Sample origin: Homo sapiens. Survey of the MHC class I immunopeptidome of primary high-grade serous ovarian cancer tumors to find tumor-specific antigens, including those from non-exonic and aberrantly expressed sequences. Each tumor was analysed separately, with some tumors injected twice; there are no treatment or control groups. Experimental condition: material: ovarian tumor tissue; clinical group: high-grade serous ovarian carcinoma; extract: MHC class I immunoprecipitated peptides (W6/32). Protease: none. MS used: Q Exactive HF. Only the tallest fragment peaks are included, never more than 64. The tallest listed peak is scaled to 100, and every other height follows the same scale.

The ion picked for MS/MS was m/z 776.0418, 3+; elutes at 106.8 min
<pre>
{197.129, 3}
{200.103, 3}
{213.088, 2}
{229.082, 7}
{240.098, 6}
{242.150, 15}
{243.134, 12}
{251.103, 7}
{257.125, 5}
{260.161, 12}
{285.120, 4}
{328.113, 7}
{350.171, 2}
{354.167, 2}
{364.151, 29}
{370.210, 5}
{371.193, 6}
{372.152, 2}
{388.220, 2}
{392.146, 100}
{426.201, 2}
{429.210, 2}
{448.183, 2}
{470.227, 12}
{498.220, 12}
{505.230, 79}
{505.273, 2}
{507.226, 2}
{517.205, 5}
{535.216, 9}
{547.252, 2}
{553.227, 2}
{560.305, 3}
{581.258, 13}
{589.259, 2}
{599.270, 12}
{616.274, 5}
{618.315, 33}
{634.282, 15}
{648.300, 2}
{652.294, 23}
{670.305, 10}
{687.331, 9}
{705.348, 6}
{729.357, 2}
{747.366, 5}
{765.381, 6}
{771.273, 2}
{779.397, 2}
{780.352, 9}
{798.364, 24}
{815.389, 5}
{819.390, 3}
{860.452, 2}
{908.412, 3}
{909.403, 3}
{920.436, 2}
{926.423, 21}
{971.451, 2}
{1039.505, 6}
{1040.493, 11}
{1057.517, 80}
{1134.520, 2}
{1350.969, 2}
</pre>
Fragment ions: 260.16 y2 +QL | 388.22 y3 +Q | 560.31 y5 +TA | 1057.52 y10 | 229.08 b2 +[Acetyl]-AD | 392.15 b3 +Y | 505.23 b4 +L | 618.32 b5 +I | 705.35 b6 +S | 819.39 b8 +GG | 920.44 b9 +T | 242.15 y2-18 | 243.13 y2-17 | 370.21 y3-18 | 371.19 y3-17 | 1039.51 y10-18 | 1040.49 y10-17 | 687.33 b6-18 | 364.15 a3 | 197.13 internal VP | 200.10 internal AQ | 213.09 internal PD | 251.10 internal SY | 257.13 internal QQ | 328.11 internal PDD | 350.17 internal SYV | 429.21 internal TAQQ | 498.22 internal PDDGL | 599.27 internal PDDGLT
Best match: [Acetyl]-ADYLISGGTSYVPDDGLTAQQL (prob. 0.99)
PTMs: acetylation on the N-terminus
Formula: C102H156N24O38
Monoisotopic mass: 2325.1012 Da
Matched intensity: 69%
Cleavages seen: 11 of 21
Source protein: Inosine-5'-monophosphate dehydrogenase 2 (IMPDH2, P12268)
Protein positions: 2-23
Species: Homo sapiens